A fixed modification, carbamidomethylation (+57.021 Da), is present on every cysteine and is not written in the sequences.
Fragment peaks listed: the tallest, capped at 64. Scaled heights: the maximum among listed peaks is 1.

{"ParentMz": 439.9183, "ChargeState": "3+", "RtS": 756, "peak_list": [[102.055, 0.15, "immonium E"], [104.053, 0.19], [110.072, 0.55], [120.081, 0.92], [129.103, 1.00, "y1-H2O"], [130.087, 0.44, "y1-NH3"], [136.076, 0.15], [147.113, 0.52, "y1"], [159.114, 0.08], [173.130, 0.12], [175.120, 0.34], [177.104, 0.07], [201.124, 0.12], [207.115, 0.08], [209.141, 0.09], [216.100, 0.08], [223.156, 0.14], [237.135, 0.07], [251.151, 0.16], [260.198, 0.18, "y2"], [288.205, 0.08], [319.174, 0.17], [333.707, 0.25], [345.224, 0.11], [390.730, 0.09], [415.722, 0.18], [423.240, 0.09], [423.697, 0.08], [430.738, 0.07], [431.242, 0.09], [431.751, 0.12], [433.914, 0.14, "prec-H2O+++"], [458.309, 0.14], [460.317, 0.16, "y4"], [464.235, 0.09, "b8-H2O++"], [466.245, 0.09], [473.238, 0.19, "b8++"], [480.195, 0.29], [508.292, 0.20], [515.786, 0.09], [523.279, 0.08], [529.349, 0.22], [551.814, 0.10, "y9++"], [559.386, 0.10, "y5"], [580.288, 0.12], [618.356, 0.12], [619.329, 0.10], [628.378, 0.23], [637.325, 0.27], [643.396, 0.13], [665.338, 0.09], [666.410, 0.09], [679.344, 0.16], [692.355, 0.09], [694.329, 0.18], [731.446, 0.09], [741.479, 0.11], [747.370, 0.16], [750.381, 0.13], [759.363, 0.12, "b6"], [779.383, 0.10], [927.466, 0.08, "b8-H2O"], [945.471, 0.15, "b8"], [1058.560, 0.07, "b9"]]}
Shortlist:
1. SKREQ(+0.98)EVSILK (confidence 95%)
Monoisotopic mass: 1316.7300 Da
Explained intensity: 31%
Backbone bonds with an ion: 6 of 10
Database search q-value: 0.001
Source protein: Myosin-9 (Myh9, Q8VDD5)
Taxon: Mus musculus
Measured neutral mass: 1316.733 Da
Order not shown by the fragments: S1-K2, R3-E6

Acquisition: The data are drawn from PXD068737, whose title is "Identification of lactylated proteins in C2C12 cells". Species: Mus musculus. Conditions of this sample: strain: C2C12; material: cells; treatment: lactate; dose: 50 mM; extract: anti-lactyl-lysine immunoprecipitation. Digestion was done with trypsin. Spectra were acquired by HCD fragmentation; the instrument was Orbitrap Exploris 480.